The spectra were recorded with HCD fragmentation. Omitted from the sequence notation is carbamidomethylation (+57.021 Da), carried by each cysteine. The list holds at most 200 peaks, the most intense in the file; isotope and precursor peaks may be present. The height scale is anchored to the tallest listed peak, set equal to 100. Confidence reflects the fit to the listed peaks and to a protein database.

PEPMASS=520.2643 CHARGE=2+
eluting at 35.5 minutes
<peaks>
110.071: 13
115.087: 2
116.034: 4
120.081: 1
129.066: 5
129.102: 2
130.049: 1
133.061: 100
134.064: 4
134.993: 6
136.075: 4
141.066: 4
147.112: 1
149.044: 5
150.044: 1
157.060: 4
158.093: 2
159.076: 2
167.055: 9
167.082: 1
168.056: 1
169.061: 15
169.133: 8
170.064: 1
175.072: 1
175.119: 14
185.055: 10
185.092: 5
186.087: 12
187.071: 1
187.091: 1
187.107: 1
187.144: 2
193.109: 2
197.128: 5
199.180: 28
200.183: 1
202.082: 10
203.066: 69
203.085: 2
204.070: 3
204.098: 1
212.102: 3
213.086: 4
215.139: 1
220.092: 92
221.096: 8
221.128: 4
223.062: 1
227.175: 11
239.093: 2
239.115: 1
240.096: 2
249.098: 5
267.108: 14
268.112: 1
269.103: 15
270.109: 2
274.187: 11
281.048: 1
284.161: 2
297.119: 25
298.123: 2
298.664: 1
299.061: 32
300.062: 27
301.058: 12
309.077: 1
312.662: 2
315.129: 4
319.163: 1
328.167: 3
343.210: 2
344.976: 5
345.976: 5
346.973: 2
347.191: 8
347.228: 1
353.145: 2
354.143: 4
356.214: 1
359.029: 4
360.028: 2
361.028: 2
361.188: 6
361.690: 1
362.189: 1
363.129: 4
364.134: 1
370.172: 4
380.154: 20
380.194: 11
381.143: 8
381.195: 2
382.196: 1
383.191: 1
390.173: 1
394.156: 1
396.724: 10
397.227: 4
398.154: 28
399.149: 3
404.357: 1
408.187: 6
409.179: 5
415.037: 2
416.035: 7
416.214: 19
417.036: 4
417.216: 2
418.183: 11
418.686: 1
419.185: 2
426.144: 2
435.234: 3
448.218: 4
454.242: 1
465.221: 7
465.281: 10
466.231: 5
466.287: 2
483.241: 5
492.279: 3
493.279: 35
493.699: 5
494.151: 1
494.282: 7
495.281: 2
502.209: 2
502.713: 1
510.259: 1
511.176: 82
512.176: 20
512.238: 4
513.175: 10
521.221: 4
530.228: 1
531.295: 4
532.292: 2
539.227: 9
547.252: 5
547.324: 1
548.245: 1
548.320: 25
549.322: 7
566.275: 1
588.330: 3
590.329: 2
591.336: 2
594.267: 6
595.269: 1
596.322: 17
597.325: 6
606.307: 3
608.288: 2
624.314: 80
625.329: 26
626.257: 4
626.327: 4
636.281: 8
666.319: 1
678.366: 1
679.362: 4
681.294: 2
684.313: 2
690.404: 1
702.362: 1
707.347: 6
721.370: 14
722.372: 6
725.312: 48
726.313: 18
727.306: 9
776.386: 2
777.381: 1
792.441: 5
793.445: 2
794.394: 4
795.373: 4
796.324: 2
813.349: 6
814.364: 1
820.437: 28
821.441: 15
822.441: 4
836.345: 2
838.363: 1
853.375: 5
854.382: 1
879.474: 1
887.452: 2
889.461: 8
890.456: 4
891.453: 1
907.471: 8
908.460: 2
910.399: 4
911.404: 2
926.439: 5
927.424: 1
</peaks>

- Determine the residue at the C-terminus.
  Residue: asparagine (N).

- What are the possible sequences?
  ILEHMPVSN - secure, 99%

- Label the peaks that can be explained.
  133.061 (y1); 220.092 (y2); 624.314 (b5); 203.066 (y2-NH3); 493.279 (b4); 820.437 (b7); 199.180 (a2); 416.214 (y4); 596.322 (a5); 821.441 (b7 M+1); 721.370 (b6); 267.108 (internal EH); 110.071 (imm H); 380.194 (internal LEH); 227.175 (b2); 202.082 (y2-H2O); 465.281 (a4); 221.096 (y2 M+1); 889.461 (b8-H2O); 907.471 (b8); 169.133 (internal PV-CO); 494.282 (b4 M+1); 813.349 (y7); 597.325 (a5 M+1); 361.188 (b6²⁺); 722.372 (b6 M+1); 197.128 (internal PV); 792.441 (a7); 249.098 (internal EH-H2O); 547.252 (y5); 926.439 (y8); 822.441 (b7 M+2); 134.064 (y1 M+1); 116.034 (y1-NH3); 328.167 (internal MPV); 204.070 (y2-NH3 M+1); 606.307 (b5-H2O); 203.085 (y2-H2O M+1); 495.281 (b4 M+2); 284.161 (internal PVS); 796.324 (y7-NH3); 466.287 (a4 M+1); 417.216 (y4 M+1); 312.662 (b5²⁺); 684.313 (y6); 793.445 (a7 M+1); 381.195 (internal LEH M+1); 319.163 (y3); 200.183 (a2 M+1); 530.228 (y5-NH3); 187.107 (internal VS); 268.112 (internal EH M+1); 879.474 (a8); 239.115 (internal EH-CO); 361.690 (b6²⁺ M+1); 356.214 (b3); 454.242 (b8²⁺); 362.189 (b6²⁺ M+2)

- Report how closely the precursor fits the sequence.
  The deviation from the calculated m/z of 520.2657 is -2.7 ppm.

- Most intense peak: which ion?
  The peak at m/z 133.061 is the ion y1, which here means the last residue (N), charge 1+.

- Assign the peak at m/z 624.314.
  m/z 624.314: b5, the first 5 residues (ILEHM), charge 1+.

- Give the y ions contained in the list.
  y1, y2, y3, y4, y5, y6, y7 and y8.